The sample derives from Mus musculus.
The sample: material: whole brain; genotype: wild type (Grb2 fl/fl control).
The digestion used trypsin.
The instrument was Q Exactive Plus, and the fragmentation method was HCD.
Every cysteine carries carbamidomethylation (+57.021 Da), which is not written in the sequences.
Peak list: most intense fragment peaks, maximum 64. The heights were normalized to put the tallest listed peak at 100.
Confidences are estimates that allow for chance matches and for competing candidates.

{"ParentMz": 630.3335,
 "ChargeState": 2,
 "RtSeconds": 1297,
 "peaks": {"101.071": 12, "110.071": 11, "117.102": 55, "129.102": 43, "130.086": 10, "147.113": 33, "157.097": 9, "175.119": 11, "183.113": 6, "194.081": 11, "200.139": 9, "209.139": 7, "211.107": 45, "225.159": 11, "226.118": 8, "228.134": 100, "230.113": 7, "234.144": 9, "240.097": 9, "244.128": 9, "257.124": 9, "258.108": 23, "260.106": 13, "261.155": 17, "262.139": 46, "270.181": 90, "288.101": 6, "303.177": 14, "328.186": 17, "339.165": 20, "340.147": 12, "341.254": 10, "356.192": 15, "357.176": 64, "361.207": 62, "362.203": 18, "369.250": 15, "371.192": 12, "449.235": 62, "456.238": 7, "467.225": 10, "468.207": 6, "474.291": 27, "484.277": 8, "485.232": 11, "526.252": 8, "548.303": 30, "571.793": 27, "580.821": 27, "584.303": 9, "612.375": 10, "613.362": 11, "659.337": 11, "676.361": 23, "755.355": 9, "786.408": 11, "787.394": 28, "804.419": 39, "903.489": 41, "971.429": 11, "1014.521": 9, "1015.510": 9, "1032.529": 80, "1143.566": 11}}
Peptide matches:
- VQEVQQVSTNK | high, 99%
PTMs: none
Chemical formula: C52H90N16O20
Calculated monoisotopic mass: 1258.6517 Da
Error: +0.6 ppm
Explained intensity: 60%
Bonds covered: 9 of 10
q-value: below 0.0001
Protein: Fatty acid synthase (Fasn, P19096)
Observed mass: 1258.652 Da
What each peak is: 101.071 is Q immonium, 129.102 is y1-18, 130.086 is y1-17, 147.113 is y1, 200.139 is a2, 211.107 is b2-17, 228.134 is b2, 230.113 is int. QE-28, 240.097 is int. QE-18, 244.128 is y2-17, 257.124 is int. QQ, 258.108 is int. QE, 261.155 is y2, 339.165 is b3-18, 340.147 is b3-17, 356.192 is int. VQQ, 357.176 is b3, 362.203 is y3, 449.235 is y4, 485.232 is int. QEVQ, 548.303 is y5, 571.793 is y10-18^2, 584.303 is b5, 659.337 is y6-17, 676.361 is y6, 786.408 is y7-18, 787.394 is y7-17, 804.419 is y7, 903.489 is y8, 1014.521 is y9-18, 1015.510 is y9-17, 1032.529 is y9, 1143.566 is y10-17